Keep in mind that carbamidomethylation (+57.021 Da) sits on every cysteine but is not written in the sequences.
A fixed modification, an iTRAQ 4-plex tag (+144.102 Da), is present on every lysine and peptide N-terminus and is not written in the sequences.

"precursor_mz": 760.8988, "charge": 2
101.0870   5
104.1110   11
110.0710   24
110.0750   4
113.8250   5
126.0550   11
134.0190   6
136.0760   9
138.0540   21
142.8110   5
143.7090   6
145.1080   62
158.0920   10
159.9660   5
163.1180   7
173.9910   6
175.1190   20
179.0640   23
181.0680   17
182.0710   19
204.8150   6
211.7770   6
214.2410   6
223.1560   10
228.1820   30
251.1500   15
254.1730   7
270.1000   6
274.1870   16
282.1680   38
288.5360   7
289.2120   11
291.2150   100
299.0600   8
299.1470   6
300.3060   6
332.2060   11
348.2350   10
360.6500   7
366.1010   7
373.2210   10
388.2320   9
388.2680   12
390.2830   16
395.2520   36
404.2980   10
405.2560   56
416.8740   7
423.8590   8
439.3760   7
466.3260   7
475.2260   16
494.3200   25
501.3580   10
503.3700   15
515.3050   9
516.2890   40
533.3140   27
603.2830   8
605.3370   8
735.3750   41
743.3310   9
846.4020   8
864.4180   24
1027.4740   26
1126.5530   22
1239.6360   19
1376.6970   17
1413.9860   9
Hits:
1. HLVYESDQNK (prob. 0.99)
Modified residues: only the fixed ones
Chemical formula: C61[13C]6H105N17[15N]2O21
Calculated monoisotopic mass: 1519.7874 Da
Error: -2.9 ppm
Cleavages seen: 8 of 9
Ion assignments: 291.2150: y1 +K, 405.2560: y2 +N, 533.3140: y3 +Q, 735.3750: y5 +SD, 864.4180: y6 +E, 1027.4740: y7 +Y, 1126.5530: y8 +V, 1239.6360: y9 +L, 282.1680: b1 +H, 395.2520: b2 +L, 494.3200: b3 +V, 274.1870: y1-NH3, 388.2320: y2-NH3, 515.3050: y3-H2O, 516.2890: y3-NH3, 846.4020: y6-H2O, 254.1730: a1, 466.3260: a3, 110.0710: imm. H, 136.0760: imm. Y, 145.1080: cleaved tag

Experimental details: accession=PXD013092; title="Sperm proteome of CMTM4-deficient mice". The sample was obtained from Mus musculus. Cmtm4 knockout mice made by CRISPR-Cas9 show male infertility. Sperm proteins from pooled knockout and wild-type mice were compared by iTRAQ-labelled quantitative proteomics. Sample conditions: material: sperm; itraq mix: Cmtm4 knockout and wild type. Digestion enzyme: trypsin. Data were collected on Q Exactive.